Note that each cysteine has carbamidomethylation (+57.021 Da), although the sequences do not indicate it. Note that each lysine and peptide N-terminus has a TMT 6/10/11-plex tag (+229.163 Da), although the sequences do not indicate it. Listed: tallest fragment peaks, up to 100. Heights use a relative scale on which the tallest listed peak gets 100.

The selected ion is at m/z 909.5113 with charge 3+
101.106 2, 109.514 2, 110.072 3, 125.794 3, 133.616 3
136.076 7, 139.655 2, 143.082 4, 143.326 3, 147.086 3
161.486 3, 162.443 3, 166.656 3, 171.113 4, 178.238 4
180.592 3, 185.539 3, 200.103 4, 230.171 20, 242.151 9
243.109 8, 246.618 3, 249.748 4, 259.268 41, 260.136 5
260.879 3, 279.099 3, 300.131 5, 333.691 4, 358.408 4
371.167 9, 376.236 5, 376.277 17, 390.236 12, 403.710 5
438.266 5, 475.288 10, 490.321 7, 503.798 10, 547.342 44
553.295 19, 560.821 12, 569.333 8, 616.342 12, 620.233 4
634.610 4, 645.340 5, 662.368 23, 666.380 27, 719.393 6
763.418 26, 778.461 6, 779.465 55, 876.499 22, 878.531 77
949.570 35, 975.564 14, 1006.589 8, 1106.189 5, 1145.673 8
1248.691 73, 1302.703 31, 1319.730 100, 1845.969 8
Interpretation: HADIIVAGNQAYVAVVLTN[+0.9840]GNK
Probability: 0.99
Modified residues: deamidation on N19
Formula: C116[13C]8H202N30[15N]2O36
Monoisotopic mass: 2725.5169 Da
Intensity explained: 82%
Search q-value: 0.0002
Protein: Probable spore germination lipoprotein YhcN (yhcN, P54598)
Location: 99-120
Order taken from the database: H1-A2, Y12-V13, A14-V15
What each peak is:
1319.730,b11
878.531,b6
1248.691,b10
779.465,b5
547.342,y3
949.570,b7
1302.703,b11-17
666.380,b4
763.418,y5
662.368,y4
876.499,y6
230.171,whole tag
553.295,b3
376.277,y1
975.564,y7
616.342,b10-17^2
560.821,b9^2
390.236,b5^2
503.798,b8^2
475.288,b7^2
371.167,internal AGNQ
1006.589,b8
243.109,internal NQ
1145.673,y9
136.076,Y immonium
490.321,y2
438.266,b2
645.340,y4-17
300.131,internal GNQ
171.113,internal VA
333.691,b4^2
200.103,internal QA
110.072,H immonium

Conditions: The specimen is from Bacillus subtilis PY79. Sample conditions: strain: PY79; material: mature spores; extract: high pH reversed-phase peptide fraction; fraction: 5. Protease: trypsin. The instrument in this experiment was Orbitrap Fusion.